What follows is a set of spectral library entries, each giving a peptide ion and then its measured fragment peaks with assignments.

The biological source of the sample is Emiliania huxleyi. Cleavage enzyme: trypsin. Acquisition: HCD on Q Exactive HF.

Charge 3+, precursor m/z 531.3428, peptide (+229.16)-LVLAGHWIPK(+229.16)
102.0555; 2 | 110.0717; 100 <imm. H> | 117.0577; 1 | 120.0812; 9
122.0716; 1 | 132.0811; 10 | 136.0759; 4 | 141.1023; 1
143.1181; 1 | 150.0665; 2 | 158.0928; 2 | 159.0919; 65 <imm. W>
160.0760; 2 | 167.0930; 13 <GH-CO internal> | 169.0972; 1 | 170.0602; 2
173.1498; 5 | 175.1192; 7 | 176.1599; 4 | 183.1131; 1
183.1495; 2 | 185.0924; 2 | 186.1532; 4 | 187.0868; 3
188.1599; 4 | 195.0880; 3 <GH internal> | 197.1288; 2 | 198.0763; 1
200.1436; 1 | 201.1236; 3 | 213.0871; 1 | 229.1670; 4
230.1705; 89 <whole tag> | 237.1681; 4 <y2++> | 247.1974; 2 | 248.1810; 21
255.1496; 3 | 263.1292; 2 | 263.1920; 2 | 272.1761; 4
273.2126; 2 | 290.1611; 2 | 296.1510; 2 <HW-CO internal> | 301.2076; 2
301.2442; 1 | 313.2440; 2 | 313.7257; 1 | 315.2596; 9 <a1>
316.2002; 2 | 317.2027; 4 | 318.2136; 2 | 319.2100; 3
324.1458; 2 <HW internal> | 329.2390; 2 | 331.2178; 1 | 331.2545; 2
343.2545; 25 <b1> | 345.1974; 1 | 351.1909; 1 | 358.2292; 2
359.2129; 2 | 359.2497; 2 <y1-NH3> | 375.2727; 1 | 376.2760; 48 <y1>
386.2601; 2 | 388.7711; 2 | 396.7687; 24 | 400.2761; 1
410.7661; 16 <b6++> | 414.3282; 4 <a2> | 430.2869; 2 | 439.2765; 4
441.3204; 2 | 442.3231; 29 <b2> | 443.2824; 2 | 445.2776; 2
447.3130; 2 | 455.3184; 2 <y2-H2O> | 472.3258; 4 | 473.3289; 86 <y2>
480.8030; 2 | 489.8084; 2 | 490.2534; 1 | 494.8002; 1 <b7-H2O++>
503.8058; 2 <b7++> | 505.3187; 2 | 515.3035; 1 | 527.4127; 2 <a3>
555.4072; 24 <b3> | 556.3668; 2 | 568.4030; 1 <y3-H2O> | 586.4131; 6 <y3>
587.3246; 2 | 598.4496; 1 <a4> | 626.4443; 25 <b4> | 643.4714; 2
682.4626; 2 | 683.4659; 50 <b5> | 792.5300; 5 <a6> | 820.5249; 7 <b6>
Estimated confidence: 99%

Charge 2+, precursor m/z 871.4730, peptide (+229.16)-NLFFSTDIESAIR
102.0554; 2 <imm. E> | 103.0548; 2 | 110.0717; 2 | 112.0873; 2 <imm. R-NH3>
115.0870; 4 | 116.0711; 4 | 120.0812; 16 <imm. F> | 132.0810; 3
136.0760; 9 | 141.1024; 2 | 155.0818; 4 | 156.1133; 4
157.1338; 3 | 158.0927; 6 <y1-NH3> | 159.0766; 2 | 159.0919; 9
167.0817; 3 | 169.0974; 2 | 169.1338; 5 | 171.0766; 3
171.1131; 4 | 173.1499; 11 | 175.1193; 22 <y1> | 175.1565; 3
176.1599; 8 | 183.1131; 2 | 183.1496; 4 | 185.0923; 2
185.1287; 2 | 186.1532; 7 | 188.1599; 10 | 197.1287; 6
199.0716; 2 | 199.1079; 3 | 201.0871; 6 | 201.1236; 4
211.1444; 3 | 213.0871; 2 | 226.1190; 2 | 229.1186; 2
229.1673; 3 | 230.1705; 100 <whole tag> | 243.1342; 2 | 247.1969; 3
248.1811; 6 | 254.1502; 2 | 258.1087; 6 | 263.1920; 7
268.1659; 7 | 270.1086; 3 | 271.1767; 5 <y2-NH3> | 273.2126; 5
279.1340; 3 | 286.1037; 3 | 299.1921; 2 | 301.2075; 4
312.1557; 2 | 315.2598; 3 | 316.2185; 15 <a1> | 317.2026; 3
329.2393; 2 | 331.2182; 2 | 343.2544; 5 | 344.2135; 45 <b1>
345.1983; 3 | 349.2440; 12 | 357.1772; 4 | 359.2133; 3
376.2759; 12 | 377.2391; 23 | 383.1927; 2 | 400.2764; 2
429.3026; 17 <a2> | 430.2867; 2 | 442.3234; 2 | 446.2725; 14 <y4>
451.1829; 2 <FSTD internal> | 457.2976; 23 <b2> | 473.3297; 3 | 489.3604; 2
546.3687; 2 | 559.3455; 2 | 573.3600; 5 | 574.3636; 8
576.3712; 5 <a3> | 593.3142; 4 | 604.3661; 17 <b3> | 616.4036; 2
617.4050; 5 | 644.3976; 11 | 645.4008; 27 | 660.3550; 3
688.3995; 19 <y6> | 723.4399; 2 <a4> | 730.4898; 3 | 751.4349; 6 <b4>
758.4847; 8 | 991.5059; 2 <y9> | 1054.5421; 8 <b7> | 1405.9243; 3
Estimated confidence: 99%

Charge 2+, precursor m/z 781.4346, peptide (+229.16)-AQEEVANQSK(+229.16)
100.1036; 1 | 104.8688; 1 | 112.0872; 1 | 136.0760; 2
136.9753; 1 | 155.1262; 1 | 173.1498; 6 | 175.1190; 5
175.1564; 1 | 176.1597; 3 | 186.1531; 10 | 188.1600; 8
227.1030; 1 | 229.1672; 5 | 230.1704; 100 <whole tag> | 235.2868; 1
241.0823; 1 | 247.1966; 1 | 248.1810; 7 | 273.2124; 17 <a1>
298.1397; 1 | 300.2040; 1 | 301.2074; 29 <b1> | 318.2339; 1
322.1878; 2 | 351.1902; 1 | 360.6772; 1 | 370.1248; 1
376.2757; 18 <y1> | 387.1514; 1 <QEE internal> | 388.2397; 1 | 401.2714; 5 <a2>
416.2343; 7 | 429.2661; 19 <b2> | 463.3080; 15 <y2> | 528.3347; 1
530.3136; 9 <a3> | 557.3050; 1 | 558.3085; 14 <b3> | 574.3398; 4 <y3-NH3>
579.2977; 2 | 591.3665; 6 <y3> | 622.3278; 1 <y9-H2O++> | 627.4021; 1
659.3568; 9 <a4> | 662.3978; 2 | 687.3513; 24 <b4> | 688.3835; 1 <y4-NH3>
705.4099; 7 <y4> | 758.4250; 4 <a5> | 772.9190; 1 <prec-NH3++> | 776.4462; 8 <y5>
786.4203; 9 <b5> | 857.4570; 6 <b6> | 875.5125; 4 <y6> | 971.4988; 5 <b7>
988.5266; 2 | 1004.5574; 3 <y7> | 1099.5574; 1 <b8> | 1133.6005; 1 <y8>
1185.7800; 1 | 1390.7135; 1 | 1404.7290; 3 | 1406.7441; 1
1452.2290; 1
Estimated confidence: 99%